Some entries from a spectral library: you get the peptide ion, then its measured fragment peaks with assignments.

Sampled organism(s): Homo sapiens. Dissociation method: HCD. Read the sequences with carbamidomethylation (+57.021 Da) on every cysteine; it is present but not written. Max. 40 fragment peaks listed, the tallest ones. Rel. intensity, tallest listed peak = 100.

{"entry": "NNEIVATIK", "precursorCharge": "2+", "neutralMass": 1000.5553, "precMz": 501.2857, "mz_array": [129.1024, 130.0865, 147.1129, 167.0453, 184.0718, 195.0402, 212.0667, 215.1392, 229.0932, 244.0930, 254.1504, 260.1969, 272.1595, 324.0823, 341.1094, 358.1356, 361.2445, 367.1622, 367.2336, 385.2457, 391.1610, 408.1877, 409.1709, 414.2733, 426.1977, 426.2523, 432.2816, 437.1669, 454.1932, 484.2580, 492.7717, 496.2766, 531.3506, 644.4343, 755.4661, 773.4763, 870.4926, 880.4766, 887.5154, 897.5035], "intensity_array": [9, 7, 17, 6, 20, 15, 29, 5, 37, 6, 5, 14, 6, 20, 22, 28, 19, 5, 12, 6, 7, 9, 13, 7, 11, 6, 45, 6, 6, 11, 6, 6, 100, 75, 11, 47, 6, 12, 6, 15], "ion": ["y1-H2O", "y1-NH3", "y1", "", "", "", "b2-NH3", "internal TI", "b2", "internal NE", "internal VAT-H2O", "y2", "internal VAT", "", "b3-NH3", "b3", "y3", "", "", "internal IVAT", "", "", "", "y4-H2O", "", "", "y4", "", "b4-NH3", "", "precursor-NH3++", "", "y5", "y6", "y7-H2O", "y7", "y8-NH3", "", "y8", ""]}
Match probability: 0.99